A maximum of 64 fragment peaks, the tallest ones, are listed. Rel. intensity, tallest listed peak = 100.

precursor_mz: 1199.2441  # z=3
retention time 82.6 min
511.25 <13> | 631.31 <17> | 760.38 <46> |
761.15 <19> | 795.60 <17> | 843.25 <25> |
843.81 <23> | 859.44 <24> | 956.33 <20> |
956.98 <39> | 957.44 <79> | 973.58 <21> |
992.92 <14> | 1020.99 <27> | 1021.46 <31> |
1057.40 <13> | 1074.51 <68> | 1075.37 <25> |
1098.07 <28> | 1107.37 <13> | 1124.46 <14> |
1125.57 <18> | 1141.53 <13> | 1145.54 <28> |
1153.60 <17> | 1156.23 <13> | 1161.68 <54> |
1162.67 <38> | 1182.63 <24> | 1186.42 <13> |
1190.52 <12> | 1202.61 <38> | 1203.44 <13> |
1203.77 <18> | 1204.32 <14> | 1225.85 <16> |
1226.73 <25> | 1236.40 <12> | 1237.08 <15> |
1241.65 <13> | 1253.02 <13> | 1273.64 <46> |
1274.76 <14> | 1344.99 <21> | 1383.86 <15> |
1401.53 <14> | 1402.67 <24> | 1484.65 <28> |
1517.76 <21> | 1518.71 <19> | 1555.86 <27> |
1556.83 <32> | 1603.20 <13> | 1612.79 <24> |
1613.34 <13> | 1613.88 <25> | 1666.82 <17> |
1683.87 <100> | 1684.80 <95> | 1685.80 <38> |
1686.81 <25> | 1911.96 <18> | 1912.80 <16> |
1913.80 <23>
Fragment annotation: 631.31 = y5, 760.38 = y6, 859.44 = y7, 973.58 = y8, 1074.51 = y9, 1145.54 = y10, 1202.61 = y11, 1273.64 = y12, 1402.67 = y13, 1517.76 = y14, 1685.80 = y16, 956.98 = y18(2+), 992.92 = y19(2+), 1021.46 = y20(2+), 1107.37 = y22(2+), 1186.42 = y24(2+), 1344.99 = y27(2+), 1401.53 = y28(2+), 1613.34 = y32(2+), 1161.68 = y34(3+), 795.60 = b7, 1383.86 = b13, 1484.65 = b14, 1555.86 = b15, 1612.79 = b16, 1683.87 = b17, 1057.40 = y9-NH3, 1666.82 = b17-NH3, 1075.37 = y9 iso1, 1203.44 = y11 iso1, 1274.76 = y12 iso1, 1518.71 = y14 iso1, 1684.80 = b17 iso1, 1686.81 = y16 iso1
Leading candidate: LKEPVLDISETGTTAGAP[Oxidation]NPADEAGATNVEQEAQR (prob. 70%) or another sequence or form (prob. 30%)

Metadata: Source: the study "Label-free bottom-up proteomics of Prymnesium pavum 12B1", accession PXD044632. Sample origin: Prymnesium parvum. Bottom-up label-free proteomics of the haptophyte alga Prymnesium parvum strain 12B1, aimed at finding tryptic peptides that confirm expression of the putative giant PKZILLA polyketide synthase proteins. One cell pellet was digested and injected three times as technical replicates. Experimental condition: strain: 12B1; material: lyophilized cell pellet; extract: tryptic peptides (urea/SDS lysate). The proteins were cleaved with trypsin. Mass spectrometer: Orbitrap Fusion. Fragmentation method: CID. Fragments were measured at unit resolution, so match them within 0.5 m/z.